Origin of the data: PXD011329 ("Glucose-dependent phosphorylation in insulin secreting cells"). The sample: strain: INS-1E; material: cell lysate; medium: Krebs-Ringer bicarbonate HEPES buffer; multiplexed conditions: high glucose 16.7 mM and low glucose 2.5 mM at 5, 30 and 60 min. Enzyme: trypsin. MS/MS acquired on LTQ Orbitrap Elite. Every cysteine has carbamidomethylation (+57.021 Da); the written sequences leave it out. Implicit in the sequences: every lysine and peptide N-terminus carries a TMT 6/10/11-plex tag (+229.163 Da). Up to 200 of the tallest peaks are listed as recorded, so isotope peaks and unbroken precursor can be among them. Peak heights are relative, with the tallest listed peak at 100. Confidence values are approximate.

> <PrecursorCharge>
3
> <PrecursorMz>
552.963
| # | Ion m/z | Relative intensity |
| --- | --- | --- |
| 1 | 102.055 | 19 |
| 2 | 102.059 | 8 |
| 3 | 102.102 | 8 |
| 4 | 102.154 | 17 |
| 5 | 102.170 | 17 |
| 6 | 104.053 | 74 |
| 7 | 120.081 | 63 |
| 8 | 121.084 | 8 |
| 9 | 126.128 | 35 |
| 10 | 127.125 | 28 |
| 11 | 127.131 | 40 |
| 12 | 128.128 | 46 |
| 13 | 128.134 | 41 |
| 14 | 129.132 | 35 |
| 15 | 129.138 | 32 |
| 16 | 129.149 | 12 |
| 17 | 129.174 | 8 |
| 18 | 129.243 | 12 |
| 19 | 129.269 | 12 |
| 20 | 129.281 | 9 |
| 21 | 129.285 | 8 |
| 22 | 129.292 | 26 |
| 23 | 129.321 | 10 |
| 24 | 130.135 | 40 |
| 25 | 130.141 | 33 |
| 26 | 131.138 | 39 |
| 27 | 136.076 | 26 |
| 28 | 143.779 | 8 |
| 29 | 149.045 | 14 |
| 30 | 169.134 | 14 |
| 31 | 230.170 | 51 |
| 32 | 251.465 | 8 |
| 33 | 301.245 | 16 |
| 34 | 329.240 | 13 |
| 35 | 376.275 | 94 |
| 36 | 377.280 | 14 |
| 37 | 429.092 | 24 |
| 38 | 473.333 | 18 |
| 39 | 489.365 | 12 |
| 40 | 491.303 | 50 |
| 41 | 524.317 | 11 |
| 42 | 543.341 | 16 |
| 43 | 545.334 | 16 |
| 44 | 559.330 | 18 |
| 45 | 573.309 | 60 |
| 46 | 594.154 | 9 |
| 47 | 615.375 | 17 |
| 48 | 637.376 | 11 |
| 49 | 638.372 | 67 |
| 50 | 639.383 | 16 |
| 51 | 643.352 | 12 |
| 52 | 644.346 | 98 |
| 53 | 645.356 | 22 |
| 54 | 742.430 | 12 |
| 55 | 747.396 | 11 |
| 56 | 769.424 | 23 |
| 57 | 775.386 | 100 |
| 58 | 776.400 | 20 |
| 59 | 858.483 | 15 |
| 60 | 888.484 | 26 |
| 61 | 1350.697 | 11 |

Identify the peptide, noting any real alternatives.
VEDAMLMFDK, high

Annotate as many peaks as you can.
102.055 is E immonium, 104.053 is M immonium, 120.081 is F immonium, 121.084 is F immonium 13C, 126.128 is tag reporter, 127.125 is tag reporter, 127.131 is tag reporter, 128.128 is tag reporter, 128.134 is tag reporter, 129.132 is tag reporter, 129.138 is tag reporter, 130.135 is tag reporter, 130.141 is tag reporter, 131.138 is tag reporter, 230.170 is tag ion, 301.245 is a1, 329.240 is b1, 376.275 is y1, 377.280 is y1 13C, 491.303 is y2, 573.309 is b3, 638.372 is y3, 644.346 is b4, 747.396 is a5, 775.386 is b5

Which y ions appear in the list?
y1, y2 and y3.

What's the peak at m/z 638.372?
The m/z 638.372 peak is y3, meaning the last 3 residues (FDK), charge 1+.

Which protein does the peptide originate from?
Musashi RNA-binding protein 2 (Msi2, A0A8I6GG20), residues 136 to 145 (not unique: other genes encoding it, 1).

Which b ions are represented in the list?
b1, b3, b4 and b5.